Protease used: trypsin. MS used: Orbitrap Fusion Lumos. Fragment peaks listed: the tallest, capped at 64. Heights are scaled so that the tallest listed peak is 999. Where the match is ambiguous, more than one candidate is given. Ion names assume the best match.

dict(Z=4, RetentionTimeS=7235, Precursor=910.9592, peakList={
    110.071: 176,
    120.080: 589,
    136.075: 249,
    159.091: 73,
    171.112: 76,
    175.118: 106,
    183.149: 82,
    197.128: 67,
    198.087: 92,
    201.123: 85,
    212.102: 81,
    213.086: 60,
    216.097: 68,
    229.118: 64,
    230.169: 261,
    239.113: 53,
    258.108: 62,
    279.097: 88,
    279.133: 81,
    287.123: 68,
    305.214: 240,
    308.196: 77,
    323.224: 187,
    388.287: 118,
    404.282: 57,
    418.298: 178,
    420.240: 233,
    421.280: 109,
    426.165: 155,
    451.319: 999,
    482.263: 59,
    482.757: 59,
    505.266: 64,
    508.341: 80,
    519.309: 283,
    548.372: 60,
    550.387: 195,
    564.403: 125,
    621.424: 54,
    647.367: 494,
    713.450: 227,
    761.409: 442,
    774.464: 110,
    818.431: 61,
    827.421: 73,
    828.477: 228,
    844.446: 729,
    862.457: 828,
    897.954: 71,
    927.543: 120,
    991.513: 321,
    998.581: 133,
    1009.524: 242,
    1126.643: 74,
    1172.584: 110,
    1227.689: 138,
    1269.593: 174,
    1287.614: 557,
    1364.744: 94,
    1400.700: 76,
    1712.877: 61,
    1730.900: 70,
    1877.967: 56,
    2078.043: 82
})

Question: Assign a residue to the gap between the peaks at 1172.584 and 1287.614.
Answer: Observed difference: 115.030. Matching residue: aspartate (D). Residue mass: 115.027.

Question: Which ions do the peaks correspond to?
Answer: y1 = 451.319; y2 = 550.387; y3 = 713.450; y4 = 828.477; y5 = 927.543; y6 = 998.581; y7 = 1126.643; y8 = 1227.689; y9 = 1364.744; y13 2+ = 897.954; b1 = 420.240; b2 = 519.309; b3 = 647.367; b4 = 761.409; b5 = 862.457; b6 = 1009.524; b7 = 1172.584; b8 = 1287.614; b9 = 1400.700; y13-CH4SO = 1730.900; y14-CH4SO = 1877.967; y16-CH4SO = 2078.043; b5-H2O = 844.446; b6-H2O = 991.513; b8-H2O = 1269.593; internal VA = 171.112; internal NT-H2O = 198.087; internal DI-CO = 201.123; internal NT = 216.097; internal DI = 229.118; internal HT = 239.113; internal YD = 279.097; internal FYD = 426.165; H immonium = 110.071; F immonium = 120.080; Y immonium = 136.075; intact tag = 305.214

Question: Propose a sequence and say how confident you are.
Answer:
1. (tmtpro)-DVQNTFYDIVAEFGPM(ox)EHTQAVDYVK(tmtpro)	99%

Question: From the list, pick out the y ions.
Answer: y1, y2, y3, y4, y5, y6, y7, y8, y9 and y13.